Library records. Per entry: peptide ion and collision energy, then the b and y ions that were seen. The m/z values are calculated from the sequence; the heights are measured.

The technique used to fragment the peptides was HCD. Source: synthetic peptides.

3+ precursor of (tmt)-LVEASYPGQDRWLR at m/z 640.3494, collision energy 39
175.119 100 y1 | 288.203 12 y2 | 315.695 74 y4^2+ | 343.254 55 b1 | 373.209 5 y5^2+ | 437.238 2 y6^2+ | 442.323 37 b2 | 465.749 3 y7^2+ | 474.282 25 y3 | 514.275 31 y8^2+
571.365 58 b3 | 595.807 8 y9^2+ | 630.383 19 y4 | 639.323 6 y10^2+ | 642.402 62 b4 | 674.841 24 y11^2+ | 723.383 15 b11^2+ | 729.434 71 b5 | 739.363 13 y12^2+ | 745.410 2 y5
788.897 20 y13^2+ | 816.423 6 b12^2+ | 872.965 12 b13^2+ | 873.469 12 y6 | 892.498 12 b6 | 930.490 1 y7 | 1027.543 5 y8 | 1289.657 3 b10

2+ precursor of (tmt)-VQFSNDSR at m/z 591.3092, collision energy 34
175.119 8 y1 | 262.151 100 y2 | 329.239 12 b1 | 457.297 9 b2 | 578.253 1 y5 | 604.366 5 b3 | 691.398 4 b4 | 725.321 3 y6 | 805.441 3 b5 | 853.380 8 y7
920.468 54 b6 | 1007.500 4 b7

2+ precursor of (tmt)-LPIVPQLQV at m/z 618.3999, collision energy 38
118.086 1 y1 | 246.145 7 y2 | 343.254 41 b1 | 359.229 3 y3 | 440.307 5 b2 | 553.391 43 b3 | 584.340 5 y5 | 652.460 100 b4 | 877.571 19 b6 | 990.655 3 b7

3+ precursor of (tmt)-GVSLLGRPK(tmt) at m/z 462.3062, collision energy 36
237.168 20 y2^2+ | 287.192 7 b1 | 343.729 3 y4^2+ | 376.276 21 y1 | 386.260 12 b2 | 400.271 3 y5^2+ | 456.795 38 b7^2+ | 473.328 100 y2 | 500.329 9 y7^2+ | 505.321 3 b8^2+
549.863 7 y8^2+ | 586.376 61 b4 | 686.451 5 y4 | 699.460 19 b5 | 756.482 11 b6 | 799.535 4 y5 | 912.619 2 y6 | 999.651 6 y7

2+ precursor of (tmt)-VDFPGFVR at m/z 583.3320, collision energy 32
175.119 52 y1 | 274.187 3 y2 | 329.239 20 b1 | 444.266 97 b2 | 478.277 2 y4 | 575.330 20 y5 | 591.334 30 b3 | 688.387 3 b4 | 722.398 100 y6 | 745.408 42 b5
837.425 25 y7 | 892.477 50 b6 | 991.545 20 b7

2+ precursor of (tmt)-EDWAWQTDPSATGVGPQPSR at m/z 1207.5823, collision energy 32
175.119 3 y1 | 359.204 15 y3 | 474.240 50 b2 | 584.315 4 y5 | 641.337 12 y6 | 660.319 18 b3 | 731.356 33 b4 | 740.405 2 y7 | 797.426 5 y8 | 898.474 4 y9
917.435 17 b5 | 969.511 2 y10 | 1045.494 12 b6 | 1056.543 1 y11 | 1146.542 4 b7 | 1153.596 100 y12 | 1261.569 49 b8 | 1268.623 6 y13 | 1369.671 8 y14 | 1497.729 4 y15
1683.808 3 y16 | 1754.846 1 y17 | 1940.925 1 y18

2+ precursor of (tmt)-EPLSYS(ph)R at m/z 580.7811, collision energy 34
175.119 53 y1 | 359.213 100 b1 | 456.266 7 b2 | 569.350 31 b3 | 656.382 26 b4 | 819.445 5 b5